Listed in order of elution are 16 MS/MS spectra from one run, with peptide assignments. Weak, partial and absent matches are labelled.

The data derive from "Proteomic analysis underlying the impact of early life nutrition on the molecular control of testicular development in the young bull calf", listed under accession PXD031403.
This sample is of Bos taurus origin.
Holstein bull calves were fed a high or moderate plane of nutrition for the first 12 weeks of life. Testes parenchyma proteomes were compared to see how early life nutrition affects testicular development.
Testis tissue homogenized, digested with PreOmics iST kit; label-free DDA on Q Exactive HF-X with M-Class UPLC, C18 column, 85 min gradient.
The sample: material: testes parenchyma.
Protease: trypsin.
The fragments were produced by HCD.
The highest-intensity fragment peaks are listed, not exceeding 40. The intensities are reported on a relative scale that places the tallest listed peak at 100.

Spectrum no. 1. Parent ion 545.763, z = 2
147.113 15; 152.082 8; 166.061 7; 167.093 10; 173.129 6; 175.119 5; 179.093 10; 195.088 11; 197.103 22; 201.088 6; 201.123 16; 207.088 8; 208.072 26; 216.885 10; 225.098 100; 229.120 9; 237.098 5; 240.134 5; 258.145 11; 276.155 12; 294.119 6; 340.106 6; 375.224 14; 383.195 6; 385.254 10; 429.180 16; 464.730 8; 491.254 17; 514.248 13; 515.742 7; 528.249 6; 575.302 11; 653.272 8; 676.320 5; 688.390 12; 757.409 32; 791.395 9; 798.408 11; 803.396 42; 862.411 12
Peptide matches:
  VEDNTM[+15.9949]PIR (prob. 90%)
Bonds covered: 3 of 8
Interpreted peaks: 175.119 y1 | 385.254 y3 | 862.411 y7 | 229.120 b2 | 798.408 y7-CH4SO | 201.123 a2

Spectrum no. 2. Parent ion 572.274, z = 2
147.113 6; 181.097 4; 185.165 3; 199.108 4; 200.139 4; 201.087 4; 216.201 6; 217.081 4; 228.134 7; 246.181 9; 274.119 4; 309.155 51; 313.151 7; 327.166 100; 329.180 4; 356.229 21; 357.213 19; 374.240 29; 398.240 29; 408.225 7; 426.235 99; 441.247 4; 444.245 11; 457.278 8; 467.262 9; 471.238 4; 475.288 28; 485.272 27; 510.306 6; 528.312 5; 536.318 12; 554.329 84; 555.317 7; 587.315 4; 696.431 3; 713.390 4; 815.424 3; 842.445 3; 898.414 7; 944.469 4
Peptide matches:
  DWEHSQTLK (prob. 70%)
  something unlisted (prob. 30%)
Interpreted peaks: 147.113 y1 | 713.390 y6 | 842.445 y7 | 274.119 a2

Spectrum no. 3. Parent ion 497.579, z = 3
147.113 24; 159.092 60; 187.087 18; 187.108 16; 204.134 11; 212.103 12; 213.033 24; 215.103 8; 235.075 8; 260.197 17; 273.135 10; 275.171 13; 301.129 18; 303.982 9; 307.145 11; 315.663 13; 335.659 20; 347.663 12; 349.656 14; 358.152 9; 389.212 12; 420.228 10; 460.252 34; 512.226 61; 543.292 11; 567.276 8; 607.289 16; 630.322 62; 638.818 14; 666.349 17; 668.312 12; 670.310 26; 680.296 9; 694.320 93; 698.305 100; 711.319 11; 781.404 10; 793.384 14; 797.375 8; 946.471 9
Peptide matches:
  VDSDKEEDIAELK (prob. 90%)
Bonds covered: 4 of 12
Interpreted peaks: 147.113 y1 | 260.197 y2 | 946.471 y8 | 638.818 y11^2 | 215.103 b2 | 273.135 b5^2 | 187.108 a2
Probably co-isolated: HYGPGWVSM[+15.9949]ANAGK, 3+, precursor 497.57. Ions: 204.134 y2 | 275.171 y3 | 301.129 b2 | 358.152 b3 | 389.212 y4 | 460.252 y5 | 512.226 b5 | 607.289 y6 | 694.320 y7 | 698.305 b6 | 793.384 y8 | 797.375 b7

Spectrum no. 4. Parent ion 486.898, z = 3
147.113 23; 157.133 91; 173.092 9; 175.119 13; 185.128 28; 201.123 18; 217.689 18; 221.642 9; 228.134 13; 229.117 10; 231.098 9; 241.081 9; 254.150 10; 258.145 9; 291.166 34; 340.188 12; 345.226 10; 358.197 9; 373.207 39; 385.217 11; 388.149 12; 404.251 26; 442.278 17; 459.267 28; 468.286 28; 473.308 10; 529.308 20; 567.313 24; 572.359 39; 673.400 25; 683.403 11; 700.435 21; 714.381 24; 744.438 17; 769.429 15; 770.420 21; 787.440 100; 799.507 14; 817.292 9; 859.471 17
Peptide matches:
  GDAHEC[+57.0215]FISPVAR (prob. 90%)
Bonds covered: 5 of 12
Interpreted peaks: 175.119 y1 | 345.226 y3 | 442.278 y4 | 221.642 y4^2 | 529.308 y5 | 817.292 b7
Probably co-isolated: EEFYIGSK, 2+, precursor 486.74. Ions: 147.113 y1 | 291.166 y3 | 404.251 y4 | 567.313 y5 | 714.381 y6

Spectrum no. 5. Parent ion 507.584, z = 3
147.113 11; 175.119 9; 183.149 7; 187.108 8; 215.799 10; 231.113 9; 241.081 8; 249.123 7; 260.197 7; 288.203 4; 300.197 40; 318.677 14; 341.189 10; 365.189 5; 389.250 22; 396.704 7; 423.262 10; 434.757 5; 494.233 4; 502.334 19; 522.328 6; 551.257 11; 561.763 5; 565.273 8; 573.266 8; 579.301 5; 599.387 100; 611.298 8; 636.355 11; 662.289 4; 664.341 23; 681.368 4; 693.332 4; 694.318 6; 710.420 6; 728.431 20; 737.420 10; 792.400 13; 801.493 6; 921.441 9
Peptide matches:
  DAIVAELDREM[+15.9949]SR (prob. 90%)
Bonds covered: 4 of 12
Interpreted peaks: 175.119 y1 | 694.318 y5 | 561.763 y9^2 | 611.298 y10^2 | 579.301 y10-CH4SO^2
Probably co-isolated: VQHEGLQEPLTLR, 3+, precursor 507.28. Ions: 288.203 y2 | 389.250 y3 | 494.233 b4 | 502.334 y4 | 551.257 b5 | 599.387 y5 | 664.341 b6 | 728.431 y6 | 792.400 b7 | 921.441 b8

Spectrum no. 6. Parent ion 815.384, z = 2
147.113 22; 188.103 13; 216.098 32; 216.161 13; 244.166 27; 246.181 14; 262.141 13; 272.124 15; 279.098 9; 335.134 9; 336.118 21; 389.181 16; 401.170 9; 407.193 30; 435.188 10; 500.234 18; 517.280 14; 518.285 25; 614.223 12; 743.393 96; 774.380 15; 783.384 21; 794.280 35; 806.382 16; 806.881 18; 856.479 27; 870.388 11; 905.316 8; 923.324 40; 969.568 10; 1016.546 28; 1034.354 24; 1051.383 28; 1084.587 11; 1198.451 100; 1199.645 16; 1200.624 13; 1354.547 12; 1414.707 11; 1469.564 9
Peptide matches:
  EAM[+15.9949]EHPYFYTVVK (prob. 90%)
Bonds covered: 3 of 12
Interpreted peaks: 147.113 y1 | 246.181 y2 | 1016.546 y8 | 614.223 b5 | 783.384 precursor-CH4SO^2 | 806.382 precursor-H2O^2 | 806.881 precursor-NH3^2
Probably co-isolated: NTSQDDLLPTSDVPK, 2+, precursor 815.40. Ions: 216.098 b2 | 244.166 y2 | 743.393 y7 | 856.479 y8 | 969.568 y9 | 1084.587 y10 | 1414.707 y13

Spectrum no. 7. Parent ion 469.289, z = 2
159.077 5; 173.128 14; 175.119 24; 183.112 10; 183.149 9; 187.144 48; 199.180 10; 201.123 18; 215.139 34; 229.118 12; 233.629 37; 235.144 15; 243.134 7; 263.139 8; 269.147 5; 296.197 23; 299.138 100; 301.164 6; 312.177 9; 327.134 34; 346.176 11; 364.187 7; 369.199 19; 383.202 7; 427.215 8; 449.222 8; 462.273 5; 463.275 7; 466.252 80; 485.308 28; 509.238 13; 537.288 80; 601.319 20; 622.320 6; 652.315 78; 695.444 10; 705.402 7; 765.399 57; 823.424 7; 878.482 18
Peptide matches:
  LEPIPQLK (prob. 90%)
Bonds covered: 2 of 7
Interpreted peaks: 485.308 y4 | 695.444 y6 | 243.134 b2 | 215.139 a2
Probably co-isolated: YYVTIIDAPGHR, 3+, precursor 468.91. Ions: 175.119 y1 | 312.177 y2 | 327.134 b2 | 369.199 y3 | 466.252 y4 | 537.288 y5 | 652.315 y6 | 765.399 y7 | 878.482 y8

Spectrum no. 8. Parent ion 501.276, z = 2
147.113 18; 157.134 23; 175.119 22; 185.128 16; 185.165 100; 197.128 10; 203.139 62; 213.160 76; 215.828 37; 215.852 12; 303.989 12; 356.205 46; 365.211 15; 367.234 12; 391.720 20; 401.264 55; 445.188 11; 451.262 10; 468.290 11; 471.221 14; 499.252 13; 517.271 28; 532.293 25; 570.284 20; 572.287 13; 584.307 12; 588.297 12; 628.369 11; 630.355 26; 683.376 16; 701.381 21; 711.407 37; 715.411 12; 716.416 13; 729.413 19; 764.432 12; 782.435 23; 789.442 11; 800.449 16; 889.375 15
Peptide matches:
  ADVALPM[+15.9949]LR (prob. 90%)
Bonds covered: 3 of 8
Interpreted peaks: 175.119 y1 | 532.293 y4 | 716.416 y6 | 468.290 y4-CH4SO

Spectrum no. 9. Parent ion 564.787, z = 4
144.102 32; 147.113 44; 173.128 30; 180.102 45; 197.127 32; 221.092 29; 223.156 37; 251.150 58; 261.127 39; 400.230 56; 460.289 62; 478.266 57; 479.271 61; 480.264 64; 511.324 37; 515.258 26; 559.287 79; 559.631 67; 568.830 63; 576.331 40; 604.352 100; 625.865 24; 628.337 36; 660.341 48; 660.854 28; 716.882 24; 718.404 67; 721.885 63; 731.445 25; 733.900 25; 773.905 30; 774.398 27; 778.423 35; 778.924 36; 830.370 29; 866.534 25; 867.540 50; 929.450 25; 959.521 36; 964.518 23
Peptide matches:
  QISQM[+15.9949]ADDTVAELDRHLAVK (prob. 60%)
  something unlisted (prob. 40%)
Interpreted peaks: 147.113 y1 | 576.331 y10^2 | 625.865 y11^2 | 733.900 y13^2

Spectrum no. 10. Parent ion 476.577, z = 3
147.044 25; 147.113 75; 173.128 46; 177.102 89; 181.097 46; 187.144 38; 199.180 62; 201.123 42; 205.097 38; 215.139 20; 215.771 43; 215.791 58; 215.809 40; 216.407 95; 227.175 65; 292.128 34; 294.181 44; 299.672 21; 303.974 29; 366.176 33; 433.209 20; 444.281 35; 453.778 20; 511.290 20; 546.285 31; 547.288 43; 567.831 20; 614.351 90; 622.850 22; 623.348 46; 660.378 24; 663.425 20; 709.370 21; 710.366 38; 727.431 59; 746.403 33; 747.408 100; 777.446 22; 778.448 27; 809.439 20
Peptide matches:
  DLHFLEDNPSLK (prob. 90%)
Bonds covered: 3 of 11
Interpreted peaks: 147.113 y1 | 444.281 y4 | 366.176 b3 | 201.123 a2

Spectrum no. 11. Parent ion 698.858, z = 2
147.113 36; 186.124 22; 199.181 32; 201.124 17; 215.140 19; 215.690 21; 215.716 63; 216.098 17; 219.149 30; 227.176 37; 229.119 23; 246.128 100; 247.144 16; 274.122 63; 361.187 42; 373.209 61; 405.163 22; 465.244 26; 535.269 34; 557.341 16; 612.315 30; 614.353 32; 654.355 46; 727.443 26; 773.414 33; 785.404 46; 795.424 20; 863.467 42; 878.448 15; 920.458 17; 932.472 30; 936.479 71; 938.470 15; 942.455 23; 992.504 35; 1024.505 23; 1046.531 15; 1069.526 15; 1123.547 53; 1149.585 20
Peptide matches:
  DLVHFPTVDPEK (prob. 99%)
Bonds covered: 6 of 11
Interpreted peaks: 147.113 y1 | 373.209 y3 | 785.404 y7 | 932.472 y8 | 1069.526 y9 | 535.269 y9^2 | 229.119 b2 | 465.244 b4 | 612.315 b5 | 1024.505 b9 | 201.124 a2
Probably co-isolated: C[+57.0215]LMEGAGDVAFVK, 2+, precursor 698.83. Ions: 274.122 b2 | 405.163 b3 | 863.467 y9 | 992.504 y10 | 1123.547 y11

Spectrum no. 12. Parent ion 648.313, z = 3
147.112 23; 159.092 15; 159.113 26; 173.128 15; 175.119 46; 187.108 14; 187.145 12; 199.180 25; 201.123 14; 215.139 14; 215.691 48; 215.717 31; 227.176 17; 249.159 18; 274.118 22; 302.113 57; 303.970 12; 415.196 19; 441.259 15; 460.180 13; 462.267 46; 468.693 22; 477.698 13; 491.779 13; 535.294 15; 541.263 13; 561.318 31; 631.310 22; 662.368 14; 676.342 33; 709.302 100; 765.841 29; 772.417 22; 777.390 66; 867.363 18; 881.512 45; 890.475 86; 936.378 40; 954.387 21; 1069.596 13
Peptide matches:
  SVEHNDGQSVLTDSLWR (prob. 99%)
Bonds covered: 8 of 16
Interpreted peaks: 175.119 y1 | 561.318 y4 | 676.342 y5 | 777.390 y6 | 890.475 y7 | 187.108 b2 | 867.363 b8 | 954.387 b9 | 477.698 b9^2 | 936.378 b9-H2O | 468.693 b9-H2O^2 | 159.113 a2 | 159.092 immonium W

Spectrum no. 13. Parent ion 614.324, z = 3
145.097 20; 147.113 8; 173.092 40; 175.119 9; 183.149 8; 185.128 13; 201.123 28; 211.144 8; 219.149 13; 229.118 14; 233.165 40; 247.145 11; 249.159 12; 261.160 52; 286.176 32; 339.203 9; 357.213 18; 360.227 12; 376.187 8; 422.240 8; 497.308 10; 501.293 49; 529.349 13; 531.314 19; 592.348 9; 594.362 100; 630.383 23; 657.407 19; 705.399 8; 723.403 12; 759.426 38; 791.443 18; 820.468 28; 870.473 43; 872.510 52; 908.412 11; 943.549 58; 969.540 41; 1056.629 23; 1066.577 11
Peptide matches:
  NPVPAQDDALYQQLLR (prob. 90%)
Bonds covered: 5 of 15
Interpreted peaks: 175.119 y1 | 529.349 y4 | 657.407 y5 | 820.468 y6 | 908.412 b9

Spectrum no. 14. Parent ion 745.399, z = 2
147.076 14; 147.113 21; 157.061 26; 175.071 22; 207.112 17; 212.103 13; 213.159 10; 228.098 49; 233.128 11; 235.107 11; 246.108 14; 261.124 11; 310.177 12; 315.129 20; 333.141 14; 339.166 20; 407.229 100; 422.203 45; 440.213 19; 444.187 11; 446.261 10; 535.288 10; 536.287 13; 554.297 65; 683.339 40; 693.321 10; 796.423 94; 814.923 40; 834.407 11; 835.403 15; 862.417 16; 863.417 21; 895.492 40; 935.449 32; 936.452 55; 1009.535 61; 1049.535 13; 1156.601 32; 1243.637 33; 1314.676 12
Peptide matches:
  VIIELFDNDQVGK (prob. 60%)
  something unlisted (prob. 40%)
Interpreted peaks: 147.113 y1 | 213.159 b2

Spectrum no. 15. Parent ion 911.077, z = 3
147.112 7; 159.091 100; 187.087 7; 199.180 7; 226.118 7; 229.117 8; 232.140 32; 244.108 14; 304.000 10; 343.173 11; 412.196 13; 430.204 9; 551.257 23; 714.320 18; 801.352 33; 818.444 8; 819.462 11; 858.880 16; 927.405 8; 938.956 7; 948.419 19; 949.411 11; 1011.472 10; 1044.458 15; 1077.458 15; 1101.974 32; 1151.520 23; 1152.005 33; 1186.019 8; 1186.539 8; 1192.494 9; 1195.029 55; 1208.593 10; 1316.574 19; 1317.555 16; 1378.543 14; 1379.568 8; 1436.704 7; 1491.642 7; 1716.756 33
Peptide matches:
  VGWSVDFSHPQLGEDEFSYGFDGR (prob. 99%)
Bonds covered: 16 of 23
Interpreted peaks: 232.140 y2 | 551.257 y5 | 714.320 y6 | 801.352 y7 | 948.419 y8 | 1077.458 y9 | 1192.494 y10 | 1378.543 y12 | 1491.642 y13 | 1716.756 y15 | 858.880 y15^2 | 927.405 y16^2 | 1044.458 y18^2 | 1101.974 y19^2 | 1151.520 y20^2 | 1195.029 y21^2 | 1316.574 y23^2 | 343.173 b3 | 430.204 b4 | 1186.019 y21-H2O^2 | 412.196 b4-H2O | 226.118 int(PQ) | 244.108 int(GW) | 159.091 immonium W

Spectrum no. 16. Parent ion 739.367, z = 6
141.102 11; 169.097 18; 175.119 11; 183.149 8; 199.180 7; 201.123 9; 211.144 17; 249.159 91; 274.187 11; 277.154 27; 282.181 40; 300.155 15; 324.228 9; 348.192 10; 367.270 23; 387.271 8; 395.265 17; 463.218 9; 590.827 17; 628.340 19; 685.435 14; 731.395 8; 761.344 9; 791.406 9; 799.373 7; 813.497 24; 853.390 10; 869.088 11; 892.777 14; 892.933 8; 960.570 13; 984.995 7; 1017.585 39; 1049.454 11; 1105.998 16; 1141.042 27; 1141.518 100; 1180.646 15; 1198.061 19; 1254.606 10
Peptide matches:
  DC[+57.0215]TPIEYPKPDGQISFDLLSSVALSGTNHEHDQPAHLTLK (prob. 60%)
  something unlisted (prob. 40%)
Interpreted peaks: 892.933 y16^2 | 984.995 y18^2 | 799.373 b14-NH3^2